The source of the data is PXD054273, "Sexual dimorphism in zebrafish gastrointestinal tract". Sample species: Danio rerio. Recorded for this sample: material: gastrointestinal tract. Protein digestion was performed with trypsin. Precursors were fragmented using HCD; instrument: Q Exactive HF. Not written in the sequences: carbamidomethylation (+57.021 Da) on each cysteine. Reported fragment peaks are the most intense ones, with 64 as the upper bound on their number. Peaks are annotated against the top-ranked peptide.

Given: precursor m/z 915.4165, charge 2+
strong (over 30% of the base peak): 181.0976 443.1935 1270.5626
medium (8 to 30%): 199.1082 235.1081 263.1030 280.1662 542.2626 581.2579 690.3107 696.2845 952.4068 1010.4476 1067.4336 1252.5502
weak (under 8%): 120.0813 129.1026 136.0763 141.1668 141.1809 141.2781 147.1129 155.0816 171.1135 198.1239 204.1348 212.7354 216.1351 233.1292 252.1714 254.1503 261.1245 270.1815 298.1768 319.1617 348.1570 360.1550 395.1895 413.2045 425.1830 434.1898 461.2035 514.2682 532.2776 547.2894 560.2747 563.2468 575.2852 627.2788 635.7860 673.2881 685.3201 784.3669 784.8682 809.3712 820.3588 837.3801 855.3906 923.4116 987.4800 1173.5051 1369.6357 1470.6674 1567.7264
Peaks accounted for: y11 = 1270.5626, internal PT-H2O = 181.0976, b4-H2O = 443.1935, internal PTV-H2O = 280.1662, internal PT = 199.1082, b5-H2O = 542.2626, y5 = 581.2579, internal PYSNLD = 690.3107, a2 = 235.1081, b2 = 263.1030, y6 = 696.2845, y9 = 1010.4476, y11-H2O = 1252.5502, y4 = 434.1898, internal PTV = 298.1768, b4 = 461.2035, y3 = 319.1617, y2 = 204.1348, y11^2 = 635.7860, internal PT-CO = 171.1135, y10 = 1173.5051, y12 = 1369.6357, internal PYSNL = 575.2852, y14^2 iso1 = 784.8682, y7 = 809.3712, y14^2 = 784.3669, b3 = 360.1550, b5 = 560.2747, a5 = 532.2776, internal PY-CO = 233.1292, y8 = 923.4116, imm F = 120.0813, internal PY = 261.1245, y12^2 = 685.3201, y13 = 1470.6674, y14 = 1567.7264, y11-NH3^2 = 627.2788, y1-H2O = 129.1026, y5-H2O = 563.2468, imm Y = 136.0763, y1 = 147.1129, internal PYS = 348.1570
Match: DFPTVPYSNLDFN(deam)DGK
Est. probability: 99%
Could also be: nothing close
Calculated mass: 1828.8156 Da
Precursor error: +1.6 ppm
Intensity explained: 85%
Backbone bonds with an ion: 14 of 15
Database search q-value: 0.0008
Neutral mass: 1828.818 Da
Stretches of unproven order: D1-F2